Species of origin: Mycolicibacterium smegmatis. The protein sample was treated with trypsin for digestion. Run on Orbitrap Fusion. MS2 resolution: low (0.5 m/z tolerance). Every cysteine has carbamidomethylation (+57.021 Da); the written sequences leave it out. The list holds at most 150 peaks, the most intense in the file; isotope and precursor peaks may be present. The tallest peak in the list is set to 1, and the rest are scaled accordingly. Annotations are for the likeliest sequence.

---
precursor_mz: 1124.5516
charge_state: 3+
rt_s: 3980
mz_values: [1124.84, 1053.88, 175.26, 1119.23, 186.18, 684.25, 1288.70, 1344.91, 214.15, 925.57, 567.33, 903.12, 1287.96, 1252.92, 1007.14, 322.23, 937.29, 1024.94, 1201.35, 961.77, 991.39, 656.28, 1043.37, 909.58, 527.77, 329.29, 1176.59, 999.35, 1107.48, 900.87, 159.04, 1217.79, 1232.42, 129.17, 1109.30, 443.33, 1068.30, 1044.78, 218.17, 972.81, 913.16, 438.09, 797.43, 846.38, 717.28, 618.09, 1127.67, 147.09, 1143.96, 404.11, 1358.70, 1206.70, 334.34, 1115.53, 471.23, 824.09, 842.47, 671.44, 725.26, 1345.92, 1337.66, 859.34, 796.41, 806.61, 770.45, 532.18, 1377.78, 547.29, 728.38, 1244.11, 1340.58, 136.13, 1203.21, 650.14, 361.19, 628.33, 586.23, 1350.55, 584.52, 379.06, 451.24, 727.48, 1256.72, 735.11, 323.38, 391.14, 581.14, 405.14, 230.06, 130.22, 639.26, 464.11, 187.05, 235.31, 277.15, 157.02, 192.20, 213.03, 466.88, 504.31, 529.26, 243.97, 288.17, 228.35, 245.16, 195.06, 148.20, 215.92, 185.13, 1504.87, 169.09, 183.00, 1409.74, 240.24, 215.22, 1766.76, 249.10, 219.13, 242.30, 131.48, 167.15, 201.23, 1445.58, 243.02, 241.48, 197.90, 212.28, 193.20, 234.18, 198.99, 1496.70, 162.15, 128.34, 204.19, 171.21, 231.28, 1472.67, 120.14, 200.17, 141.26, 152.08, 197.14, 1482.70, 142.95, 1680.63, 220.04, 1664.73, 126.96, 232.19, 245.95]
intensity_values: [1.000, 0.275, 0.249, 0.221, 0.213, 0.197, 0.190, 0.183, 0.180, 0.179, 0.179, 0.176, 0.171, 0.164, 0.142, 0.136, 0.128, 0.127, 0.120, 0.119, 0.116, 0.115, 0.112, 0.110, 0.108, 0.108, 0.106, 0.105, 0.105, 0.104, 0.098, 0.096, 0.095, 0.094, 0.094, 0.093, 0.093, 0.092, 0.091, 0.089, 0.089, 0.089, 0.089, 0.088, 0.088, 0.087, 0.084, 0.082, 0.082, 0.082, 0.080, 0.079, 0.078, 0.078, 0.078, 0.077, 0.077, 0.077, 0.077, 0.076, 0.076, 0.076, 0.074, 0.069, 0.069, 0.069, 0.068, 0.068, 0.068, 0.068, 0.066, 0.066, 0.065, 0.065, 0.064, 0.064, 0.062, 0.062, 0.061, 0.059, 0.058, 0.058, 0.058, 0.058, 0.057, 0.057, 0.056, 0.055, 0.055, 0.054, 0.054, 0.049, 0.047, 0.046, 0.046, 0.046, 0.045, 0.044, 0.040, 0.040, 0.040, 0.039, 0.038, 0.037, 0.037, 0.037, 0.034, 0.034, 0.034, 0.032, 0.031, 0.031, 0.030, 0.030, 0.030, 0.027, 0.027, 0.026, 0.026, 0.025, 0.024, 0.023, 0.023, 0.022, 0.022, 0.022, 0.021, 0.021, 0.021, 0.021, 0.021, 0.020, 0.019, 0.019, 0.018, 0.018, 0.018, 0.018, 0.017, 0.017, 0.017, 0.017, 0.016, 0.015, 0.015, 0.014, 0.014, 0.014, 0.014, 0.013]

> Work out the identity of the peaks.
y29+++ 1053.88 | a2+ 186.18 | b6+ 684.25 | y25++ 1344.91 | b2+ 214.15 | y5+ 567.33 | y23++ 1252.92 | y19++ 1007.14 | y27+++ or b17++ 961.77 | y9+ 909.58 | b22++ 1232.42 | y1-H2O+ 129.17 | b19++ 1068.30 | y2+ 218.17 | b7+ 797.43 | y1+ 147.09 | y4+ 404.11 | b25-H2O++ 1358.70 | y8+ 796.41 | b5+ 547.29 | imm Y 136.13 | b3+ 361.19 | b5-H2O+ 529.26 | b16+ 1766.76 | y2-NH3+ 201.23 | b13+ 1496.70 | imm F 120.14 | b2-NH3+ 197.14

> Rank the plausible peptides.
NVFEGHIASQYLHNVGRPDVNDLGTAYGEAK (confidence 0.99)